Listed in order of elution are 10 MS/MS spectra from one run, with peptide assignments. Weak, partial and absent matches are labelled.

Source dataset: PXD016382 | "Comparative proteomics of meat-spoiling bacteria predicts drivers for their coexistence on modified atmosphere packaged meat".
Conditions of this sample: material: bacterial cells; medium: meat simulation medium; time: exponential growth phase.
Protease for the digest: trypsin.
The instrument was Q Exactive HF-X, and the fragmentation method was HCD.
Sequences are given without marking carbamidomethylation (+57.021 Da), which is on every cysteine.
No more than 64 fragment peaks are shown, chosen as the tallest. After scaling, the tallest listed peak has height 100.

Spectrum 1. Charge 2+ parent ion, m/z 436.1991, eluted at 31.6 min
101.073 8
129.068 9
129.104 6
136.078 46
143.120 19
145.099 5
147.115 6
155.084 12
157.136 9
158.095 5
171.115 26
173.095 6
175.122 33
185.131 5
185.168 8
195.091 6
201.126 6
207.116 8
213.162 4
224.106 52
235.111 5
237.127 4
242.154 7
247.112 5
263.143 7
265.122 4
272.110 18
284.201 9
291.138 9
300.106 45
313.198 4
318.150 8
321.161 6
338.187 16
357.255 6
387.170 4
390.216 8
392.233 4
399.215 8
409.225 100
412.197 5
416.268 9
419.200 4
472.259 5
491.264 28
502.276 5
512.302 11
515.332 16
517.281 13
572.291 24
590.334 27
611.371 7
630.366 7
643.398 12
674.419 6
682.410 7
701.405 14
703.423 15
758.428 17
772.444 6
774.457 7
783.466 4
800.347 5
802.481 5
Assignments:
y1 +R 175.122
y2 +Y 338.187
y3 +A 409.225
y4 +Y 572.291
y6 +N(-nh3)M 800.347
b3 +AN(-nh3)M 300.106
y1-17 158.095
y2-17 321.161
a3 272.110
imm. Y 136.078
Plausible peptides:
* AN(-nh3)MYAYR, leaning

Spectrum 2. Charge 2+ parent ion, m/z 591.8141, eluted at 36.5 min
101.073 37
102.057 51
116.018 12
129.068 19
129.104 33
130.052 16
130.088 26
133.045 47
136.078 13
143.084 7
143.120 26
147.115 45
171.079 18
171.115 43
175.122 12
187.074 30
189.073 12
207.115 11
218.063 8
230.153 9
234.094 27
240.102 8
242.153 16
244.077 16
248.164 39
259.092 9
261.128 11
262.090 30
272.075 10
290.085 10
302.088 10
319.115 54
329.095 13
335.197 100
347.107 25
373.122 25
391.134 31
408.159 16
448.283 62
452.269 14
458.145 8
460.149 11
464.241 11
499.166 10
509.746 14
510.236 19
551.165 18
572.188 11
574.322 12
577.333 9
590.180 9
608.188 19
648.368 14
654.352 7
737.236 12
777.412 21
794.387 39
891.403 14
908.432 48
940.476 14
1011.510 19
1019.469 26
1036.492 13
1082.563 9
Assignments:
y1 +K 147.115
y2 +T 248.164
y4 +DT 464.241
y5 +I 577.333
y6 +A 648.368
y7 +E 777.412
y8 +Y 940.476
y9 +A 1011.510
b2 +VA 171.115
b3 +A 242.153
y1-18 129.104
y1-17 130.088
y2-18 230.153
a2 143.120
imm. E 102.057
imm. Y 136.078
Plausible peptides:
* VAAYEAIDTTK as its M+1 isotope, confident
Bonds covered: 8 of 10
Stretches of unproven order: V1-A2, D8-T9

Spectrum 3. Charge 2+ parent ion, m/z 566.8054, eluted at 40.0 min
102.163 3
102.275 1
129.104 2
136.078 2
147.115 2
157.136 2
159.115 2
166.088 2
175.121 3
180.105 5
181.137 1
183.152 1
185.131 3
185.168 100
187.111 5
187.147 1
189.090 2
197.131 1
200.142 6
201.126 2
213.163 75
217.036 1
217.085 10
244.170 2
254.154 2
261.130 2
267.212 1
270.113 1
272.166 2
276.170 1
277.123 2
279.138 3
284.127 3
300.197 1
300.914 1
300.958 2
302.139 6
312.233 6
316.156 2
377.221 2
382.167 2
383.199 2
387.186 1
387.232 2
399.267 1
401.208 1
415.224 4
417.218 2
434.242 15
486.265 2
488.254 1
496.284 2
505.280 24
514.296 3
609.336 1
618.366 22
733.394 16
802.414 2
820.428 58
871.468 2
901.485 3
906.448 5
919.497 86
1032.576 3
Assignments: none
Plausible peptides: unknown

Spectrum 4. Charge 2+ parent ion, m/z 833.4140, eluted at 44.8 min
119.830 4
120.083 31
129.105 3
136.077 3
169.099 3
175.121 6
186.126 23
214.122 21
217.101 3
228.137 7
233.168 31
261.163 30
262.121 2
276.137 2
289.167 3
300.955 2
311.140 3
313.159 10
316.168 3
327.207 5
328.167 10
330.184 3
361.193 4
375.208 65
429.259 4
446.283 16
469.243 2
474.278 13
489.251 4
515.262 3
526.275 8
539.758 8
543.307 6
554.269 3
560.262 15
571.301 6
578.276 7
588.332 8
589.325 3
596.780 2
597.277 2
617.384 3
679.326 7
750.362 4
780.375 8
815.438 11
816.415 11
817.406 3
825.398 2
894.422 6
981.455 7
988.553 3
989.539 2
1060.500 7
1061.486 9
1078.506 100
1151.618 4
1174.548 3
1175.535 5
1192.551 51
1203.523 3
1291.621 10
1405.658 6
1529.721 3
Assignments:
y1 +R 175.121
y2 +N 289.167
y4 +W(ox)S 578.276
y5 +T 679.326
y6 +T 780.375
y7 +N 894.422
y8 +S 981.455
y9 +P 1078.506
y9^2 539.758
y10 +N 1192.551
y10^2 596.780
y11 +V 1291.621
y12 +N 1405.658
b2 +FL 261.163
b3 +N 375.208
b4 +V 474.278
y4-18 560.262
y9-18 1060.500
y9-17 1061.486
y10-18 1174.548
y10-17 1175.535
b5-17 571.301
a2 233.168
a4 446.283
int NV-28 186.126
int NV 214.122
int LN 228.137
int LNV 327.207
int NVN 328.167
imm. F 120.083
y10^2 13C 597.277
Plausible peptides:
* FLNVNPSNTTW(ox)SNR, leaning

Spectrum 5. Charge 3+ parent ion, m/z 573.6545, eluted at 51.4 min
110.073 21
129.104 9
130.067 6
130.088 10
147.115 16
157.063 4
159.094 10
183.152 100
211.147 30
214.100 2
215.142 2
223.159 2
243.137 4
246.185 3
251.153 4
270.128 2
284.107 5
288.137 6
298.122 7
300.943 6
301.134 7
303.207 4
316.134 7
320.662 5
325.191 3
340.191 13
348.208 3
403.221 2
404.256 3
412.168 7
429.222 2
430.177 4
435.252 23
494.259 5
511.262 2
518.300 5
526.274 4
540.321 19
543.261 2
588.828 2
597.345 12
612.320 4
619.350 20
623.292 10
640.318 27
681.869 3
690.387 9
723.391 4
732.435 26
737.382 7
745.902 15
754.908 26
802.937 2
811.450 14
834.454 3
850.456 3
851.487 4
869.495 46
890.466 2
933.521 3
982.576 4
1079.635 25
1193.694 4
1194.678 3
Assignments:
y1 +K 147.115
y2 +V 246.185
y3 +G 303.207
y4 +T 404.256
y5 +N 518.300
y6 +T 619.350
y7 +L 732.435
y8 +H 869.495
y8^2 435.252
y9 +I 982.576
y10 +P 1079.635
y10^2 540.321
y11^2 +N 597.345
y12^2 +W 690.387
y13^2 +E 754.908
y14^2 +I 811.450
b2 +PI 211.147
b3 +E 340.191
b4 +W 526.274
b5 +N 640.318
b7 +PI 850.456
b8^2 +H 494.259
b13^2 737.382
y1-18 129.104
y1-17 130.088
y8-18 851.487
y11-17^2 588.828
y12-17^2 681.869
y13-18^2 745.902
y14-17^2 802.937
b5-17 623.292
a2 183.152
a5 612.320
int LT 215.142
int IH-28 223.159
int IE 243.137
int IH 251.153
int EW-28 288.137
int EW-18 298.122
int WN 301.134
int EW 316.134
int NPI 325.191
int PIH 348.208
int EWN-18 412.168
int IEW 429.222
int EWN 430.177
int IEWN 543.261
imm. H 110.073
imm. W 159.094
Plausible peptides:
* PIEWNPIHLTNTGVK, confident
Precursor mass error: +15.4 ppm
Bonds covered: 14 of 14
Protein: Butanediol dehydrogenase (bdhA, A0A1D2L4Z9)
Organism: Brochothrix thermosphacta
Stretches of unproven order: none

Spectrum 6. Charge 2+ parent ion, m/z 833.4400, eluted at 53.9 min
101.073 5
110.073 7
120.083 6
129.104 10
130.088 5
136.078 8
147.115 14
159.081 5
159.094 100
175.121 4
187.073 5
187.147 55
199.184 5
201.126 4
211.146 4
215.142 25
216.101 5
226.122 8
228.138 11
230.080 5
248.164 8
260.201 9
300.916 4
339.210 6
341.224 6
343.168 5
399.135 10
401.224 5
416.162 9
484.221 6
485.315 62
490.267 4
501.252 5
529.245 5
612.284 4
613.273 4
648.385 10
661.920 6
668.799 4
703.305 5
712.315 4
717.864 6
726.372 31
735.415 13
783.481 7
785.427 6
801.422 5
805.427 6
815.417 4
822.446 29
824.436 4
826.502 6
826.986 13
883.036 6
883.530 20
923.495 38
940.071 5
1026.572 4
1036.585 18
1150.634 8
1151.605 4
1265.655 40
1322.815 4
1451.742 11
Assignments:
y1 +K 147.115
y2 +L 260.201
y4 +PQ 485.315
y5 +Y 648.385
y6 +S 735.415
y7 +S 822.446
y8 +T 923.495
y9 +L 1036.585
y10 +N(deam) 1151.605
y11 +N 1265.655
y12 +W 1451.742
y12^2 726.372
b2 +TL 215.142
b3 +W 401.224
y1-18 129.104
y1-17 130.088
y7-17 805.427
y12-17^2 717.864
b5-18 612.284
b5-17 613.273
a2 187.147
parent-18^2 824.436
int PQ 226.122
int NN(deam) 230.080
int PQL 339.210
int NN(deam)L 343.168
int WNN(deam) 416.162
int LWNN(deam) 529.245
imm. Q 101.073
imm. Y 136.078
imm. W 159.094
Plausible peptides:
* TLWNN(deam)LTSSYPQLK, tentative
* TLWN(deam)NLTSSYPQLK, tentative
Same sequence; the site is what is uncertain.

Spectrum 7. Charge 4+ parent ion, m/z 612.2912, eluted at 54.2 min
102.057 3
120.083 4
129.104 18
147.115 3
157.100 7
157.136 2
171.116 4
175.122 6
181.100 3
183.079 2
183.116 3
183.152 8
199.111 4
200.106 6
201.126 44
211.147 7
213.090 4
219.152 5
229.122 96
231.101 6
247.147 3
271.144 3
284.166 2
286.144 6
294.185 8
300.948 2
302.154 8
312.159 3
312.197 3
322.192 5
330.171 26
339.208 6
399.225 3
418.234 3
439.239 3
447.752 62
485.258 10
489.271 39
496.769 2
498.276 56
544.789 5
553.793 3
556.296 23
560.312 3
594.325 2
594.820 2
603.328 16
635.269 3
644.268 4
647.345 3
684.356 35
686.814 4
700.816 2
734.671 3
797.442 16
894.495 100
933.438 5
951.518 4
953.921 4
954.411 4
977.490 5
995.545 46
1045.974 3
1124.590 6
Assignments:
y1 +K 147.115
y4 +AAE 418.234
y5 +A 489.271
y6 +A 560.312
y7 +S 647.345
y11 933.438
y20^2 953.921
y22^2 +AL 1045.974
b2 +GV 157.100
y3-17 330.171
b7-17 594.325
a2 129.104
imm. E 102.057
Plausible peptides:
* GVAQALADSDAYSIIGGGDSAAAAEK plus a calcium ion in place of two protons (+37.947 Da), site not determined, tentative

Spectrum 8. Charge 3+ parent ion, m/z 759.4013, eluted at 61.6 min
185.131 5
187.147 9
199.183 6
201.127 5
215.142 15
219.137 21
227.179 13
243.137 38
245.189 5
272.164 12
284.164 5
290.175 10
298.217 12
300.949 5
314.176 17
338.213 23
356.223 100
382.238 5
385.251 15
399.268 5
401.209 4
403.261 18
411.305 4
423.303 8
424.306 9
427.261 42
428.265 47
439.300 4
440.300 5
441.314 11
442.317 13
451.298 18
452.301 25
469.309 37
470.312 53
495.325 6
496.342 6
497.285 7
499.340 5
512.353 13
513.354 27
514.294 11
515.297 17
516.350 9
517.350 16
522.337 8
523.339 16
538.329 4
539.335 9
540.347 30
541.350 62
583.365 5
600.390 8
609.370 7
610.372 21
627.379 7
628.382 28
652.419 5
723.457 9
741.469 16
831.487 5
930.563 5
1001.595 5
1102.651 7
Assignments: none
Plausible peptides: not identified

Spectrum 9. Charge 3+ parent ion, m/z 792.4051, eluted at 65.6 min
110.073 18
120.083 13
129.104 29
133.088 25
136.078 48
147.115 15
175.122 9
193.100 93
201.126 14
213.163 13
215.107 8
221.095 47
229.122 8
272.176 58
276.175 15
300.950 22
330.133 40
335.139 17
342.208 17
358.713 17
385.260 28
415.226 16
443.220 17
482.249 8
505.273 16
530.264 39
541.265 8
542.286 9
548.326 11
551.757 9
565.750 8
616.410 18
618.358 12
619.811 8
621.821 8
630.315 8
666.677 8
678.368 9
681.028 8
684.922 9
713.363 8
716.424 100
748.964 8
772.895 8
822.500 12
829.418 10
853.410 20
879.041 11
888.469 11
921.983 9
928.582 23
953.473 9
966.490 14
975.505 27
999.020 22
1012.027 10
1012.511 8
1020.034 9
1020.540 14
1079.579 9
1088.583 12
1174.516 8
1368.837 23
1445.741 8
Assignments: none
Plausible peptides: unidentified

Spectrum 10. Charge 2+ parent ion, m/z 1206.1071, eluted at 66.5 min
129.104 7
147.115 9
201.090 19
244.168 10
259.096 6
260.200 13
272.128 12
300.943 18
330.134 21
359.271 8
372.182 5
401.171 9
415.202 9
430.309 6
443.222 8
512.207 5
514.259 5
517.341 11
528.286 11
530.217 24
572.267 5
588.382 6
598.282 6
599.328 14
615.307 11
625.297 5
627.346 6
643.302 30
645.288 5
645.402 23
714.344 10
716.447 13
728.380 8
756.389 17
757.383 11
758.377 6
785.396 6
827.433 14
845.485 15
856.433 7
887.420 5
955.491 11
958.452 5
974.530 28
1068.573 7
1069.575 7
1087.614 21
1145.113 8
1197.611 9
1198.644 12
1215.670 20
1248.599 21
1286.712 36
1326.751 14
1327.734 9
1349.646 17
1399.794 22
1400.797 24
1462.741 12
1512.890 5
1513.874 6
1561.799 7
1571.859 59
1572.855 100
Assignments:
y1 +K 147.115
y2 +P 244.168
y10 1248.599
y11 +T 1349.646
y12 +I 1462.741
y13 +V 1561.799
y1-18 129.104
y6-18 728.380
Plausible peptides:
* LGVNN(deam)TSYVITPEEFMEELPK, tentative
* LGVN(deam)NTSYVITPEEFMEELPK, doubtful
* LGVNNTSYVITPEEFMEELPK as its M+1 isotope, doubtful
Protein: asparagine synthase (glutamine-hydrolyzing) (asnB, A0A1D2LRT6)
Organism: Brochothrix thermosphacta